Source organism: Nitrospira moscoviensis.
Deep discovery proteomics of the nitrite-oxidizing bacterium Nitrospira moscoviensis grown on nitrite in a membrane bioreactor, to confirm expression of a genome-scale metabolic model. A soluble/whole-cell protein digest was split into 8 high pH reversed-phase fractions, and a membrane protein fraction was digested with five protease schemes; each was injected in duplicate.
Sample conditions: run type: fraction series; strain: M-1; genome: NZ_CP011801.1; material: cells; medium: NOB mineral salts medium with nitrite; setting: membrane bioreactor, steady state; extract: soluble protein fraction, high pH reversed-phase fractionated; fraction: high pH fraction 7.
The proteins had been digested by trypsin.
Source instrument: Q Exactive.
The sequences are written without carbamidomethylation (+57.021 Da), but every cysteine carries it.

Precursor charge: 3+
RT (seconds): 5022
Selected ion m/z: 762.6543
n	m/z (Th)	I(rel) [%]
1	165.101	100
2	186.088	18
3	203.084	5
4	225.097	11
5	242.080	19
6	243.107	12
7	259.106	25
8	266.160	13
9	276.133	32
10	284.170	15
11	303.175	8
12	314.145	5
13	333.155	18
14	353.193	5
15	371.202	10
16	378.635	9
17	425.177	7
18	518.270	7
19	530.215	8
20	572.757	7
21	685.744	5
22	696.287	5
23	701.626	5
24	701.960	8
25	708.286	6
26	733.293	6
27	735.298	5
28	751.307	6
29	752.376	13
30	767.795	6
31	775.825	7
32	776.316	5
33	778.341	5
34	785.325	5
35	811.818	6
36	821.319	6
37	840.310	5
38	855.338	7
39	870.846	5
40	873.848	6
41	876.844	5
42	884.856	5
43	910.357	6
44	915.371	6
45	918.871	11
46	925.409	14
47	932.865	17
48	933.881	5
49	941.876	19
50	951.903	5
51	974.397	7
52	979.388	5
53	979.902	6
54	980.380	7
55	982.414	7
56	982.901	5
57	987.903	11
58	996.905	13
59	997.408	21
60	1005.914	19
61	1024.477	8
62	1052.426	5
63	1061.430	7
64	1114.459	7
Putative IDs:
* FQGANAEVFGISCDSFFSHK with a calcium ion in place of two protons (+37.947 Da); the site is not settled (prob. 0.90)
Neutral mass: 2284.941 Da
Fragment matches: 284.170 y2, 371.202 y3, 518.270 y4, 752.376 y6, 1114.459 y9, 884.856 y15++, 941.876 y16++, 1005.914 y18++, 276.133 b2, 333.155 b3, 855.338 b8, 266.160 y2-H2O, 353.193 y3-H2O, 996.905 y18-H2O++, 997.408 y18-NH3++, 259.106 b2-NH3, 1061.430 b19-H2O++, 243.107 int. GAN, 314.145 int. GANA